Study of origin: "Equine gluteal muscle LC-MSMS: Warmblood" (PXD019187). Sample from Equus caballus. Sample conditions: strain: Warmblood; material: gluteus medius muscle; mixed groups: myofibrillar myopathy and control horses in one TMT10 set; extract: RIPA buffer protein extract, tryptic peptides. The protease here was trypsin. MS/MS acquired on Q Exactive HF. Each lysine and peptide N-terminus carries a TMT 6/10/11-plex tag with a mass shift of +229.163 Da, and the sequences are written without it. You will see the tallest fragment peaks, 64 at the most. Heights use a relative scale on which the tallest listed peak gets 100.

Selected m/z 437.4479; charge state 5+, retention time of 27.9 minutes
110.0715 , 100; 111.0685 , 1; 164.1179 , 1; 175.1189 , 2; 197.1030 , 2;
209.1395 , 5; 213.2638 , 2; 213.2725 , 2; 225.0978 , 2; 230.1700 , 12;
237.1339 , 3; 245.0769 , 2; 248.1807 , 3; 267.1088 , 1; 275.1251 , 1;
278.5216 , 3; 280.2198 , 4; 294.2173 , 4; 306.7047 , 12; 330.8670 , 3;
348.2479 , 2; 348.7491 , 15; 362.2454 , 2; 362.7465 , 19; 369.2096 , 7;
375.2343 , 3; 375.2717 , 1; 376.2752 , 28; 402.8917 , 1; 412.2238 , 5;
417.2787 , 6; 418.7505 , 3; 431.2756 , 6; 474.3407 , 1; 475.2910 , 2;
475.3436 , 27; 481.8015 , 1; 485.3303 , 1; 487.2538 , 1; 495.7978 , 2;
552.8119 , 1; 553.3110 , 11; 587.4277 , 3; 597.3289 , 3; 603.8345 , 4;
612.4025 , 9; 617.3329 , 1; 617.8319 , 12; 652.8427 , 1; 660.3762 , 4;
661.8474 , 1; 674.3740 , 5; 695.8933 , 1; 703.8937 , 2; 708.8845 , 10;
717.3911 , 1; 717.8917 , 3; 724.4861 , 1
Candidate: KHHEDEISHHVK
Reliability: 99%
Calculated monoisotopic mass: 2182.2216 Da | Error: -8.4 ppm | Explained intensity: 83% | Source protein: ATPase inhibitor, mitochondrial (ATP5IF1, F6ZXT0) | Position in protein: 72-83 | Species: Equus caballus | Precursor neutral mass: 2182.203 Da | Residues whose order the peaks leave open: none
Fragment annotation:
m/z 376.2752: y1
m/z 475.3436: y2
m/z 612.4025: y3
m/z 306.7047: y3 2+
m/z 375.2343: y4 2+
m/z 418.7505: y5 2+
m/z 475.2910: y6 2+
m/z 597.3289: y8 2+
m/z 661.8474: y9 2+
m/z 487.2538: y10 3+
m/z 587.4277: b1
m/z 294.2173: b1 2+
m/z 724.4861: b2
m/z 362.7465: b2 2+
m/z 431.2756: b3 2+
m/z 495.7978: b4 2+
m/z 330.8670: b4 3+
m/z 553.3110: b5 2+
m/z 369.2096: b5 3+
m/z 617.8319: b6 2+
m/z 412.2238: b6 3+
m/z 674.3740: b7 2+
m/z 717.8917: b8 2+
m/z 652.8427: y9-H2O 2+
m/z 708.8845: b8-H2O 2+
m/z 197.1030: internal SH-CO
m/z 209.1395: internal HV-CO
m/z 225.0978: internal SH
m/z 237.1339: internal HV
m/z 245.0769: internal ED
m/z 267.1088: internal HE
m/z 275.1251: internal HH
m/z 110.0715: immonium H
m/z 230.1700: intact tag